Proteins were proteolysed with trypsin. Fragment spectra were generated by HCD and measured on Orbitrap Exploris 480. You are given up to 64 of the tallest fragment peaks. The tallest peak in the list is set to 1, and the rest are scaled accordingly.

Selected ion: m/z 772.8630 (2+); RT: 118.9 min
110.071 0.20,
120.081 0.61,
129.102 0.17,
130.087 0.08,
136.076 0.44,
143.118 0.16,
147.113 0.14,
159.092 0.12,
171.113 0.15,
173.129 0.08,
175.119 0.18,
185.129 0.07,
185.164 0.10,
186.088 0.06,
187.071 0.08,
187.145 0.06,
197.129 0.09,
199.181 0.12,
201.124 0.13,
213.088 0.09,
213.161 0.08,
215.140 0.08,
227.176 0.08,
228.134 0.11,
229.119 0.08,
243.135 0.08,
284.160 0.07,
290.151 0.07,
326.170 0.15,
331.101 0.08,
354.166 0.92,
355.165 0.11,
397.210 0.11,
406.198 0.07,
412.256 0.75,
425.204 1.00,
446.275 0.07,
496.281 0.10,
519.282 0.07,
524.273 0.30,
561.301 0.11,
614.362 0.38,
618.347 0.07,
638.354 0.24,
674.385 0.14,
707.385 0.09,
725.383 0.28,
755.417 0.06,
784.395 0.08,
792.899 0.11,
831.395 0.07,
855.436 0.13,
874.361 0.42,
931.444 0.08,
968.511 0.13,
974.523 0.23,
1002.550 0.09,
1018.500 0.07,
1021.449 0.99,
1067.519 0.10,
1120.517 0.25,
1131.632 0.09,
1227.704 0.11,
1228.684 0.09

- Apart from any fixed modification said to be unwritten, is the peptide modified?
  Yes, this peptide has cyclisation to pyroglutamate on the N-terminus and methylthio (MMTS) blocking on C7.

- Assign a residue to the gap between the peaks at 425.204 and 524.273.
  Peak-to-peak difference 99.069; matches valine (V), residue mass 99.068.

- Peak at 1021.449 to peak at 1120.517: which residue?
  Taking the difference yields 99.068, in agreement with valine (V), residue mass 99.068.

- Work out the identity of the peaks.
  120.081 is imm. F, 129.102 is y1-H2O+, 130.087 is y1-NH3+, 143.118 is internal AV-CO, 147.113 is y1+, 171.113 is internal AV, 185.129 is internal LA, 201.124 is y2-NH3+, 213.088 is a2+, 215.140 is internal EL-CO, 243.135 is internal EL, 326.170 is a3+, 354.166 is b3+, 397.210 is a4+, 412.256 is y4+, 425.204 is b4+, 496.281 is a5+, 524.273 is b5+, 638.354 is y6+, 725.383 is y7+, 1021.449 is y9+, 1120.517 is y10+

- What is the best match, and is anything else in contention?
  (-17.03)-QELAVFC(+45.99)SPEPPAK
Estimated confidence: very strong